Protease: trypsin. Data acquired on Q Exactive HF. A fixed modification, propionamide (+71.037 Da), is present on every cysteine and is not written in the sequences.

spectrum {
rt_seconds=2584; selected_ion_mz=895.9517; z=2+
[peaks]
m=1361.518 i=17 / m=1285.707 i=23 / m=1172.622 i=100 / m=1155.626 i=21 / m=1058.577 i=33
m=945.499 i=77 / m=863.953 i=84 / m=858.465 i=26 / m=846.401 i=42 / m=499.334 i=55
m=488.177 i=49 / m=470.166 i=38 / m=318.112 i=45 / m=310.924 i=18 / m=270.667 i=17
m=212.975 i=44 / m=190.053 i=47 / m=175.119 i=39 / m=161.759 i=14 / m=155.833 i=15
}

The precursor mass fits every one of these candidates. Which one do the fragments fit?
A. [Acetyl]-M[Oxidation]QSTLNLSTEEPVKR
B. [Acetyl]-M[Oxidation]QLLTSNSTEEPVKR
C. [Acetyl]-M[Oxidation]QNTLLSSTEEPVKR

Answer A: [Acetyl]-M[Oxidation]QSTLNLSTEEPVKR. Matched b and y ions: 10 for A, 7 for B and 7 for C.

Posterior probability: 99%
Annotated peaks: 175.12 = y1+ | 190.05 = b1+ | 318.11 = b2+ | 488.18 = b4-H2O+ | 499.33 = y4+ | 846.40 = b7+ | 858.47 = y7+ | 863.95 = precursor-CH4SO++ | 945.50 = y8+ | 1058.58 = y9+ | 1172.62 = y10+ | 1285.71 = y11+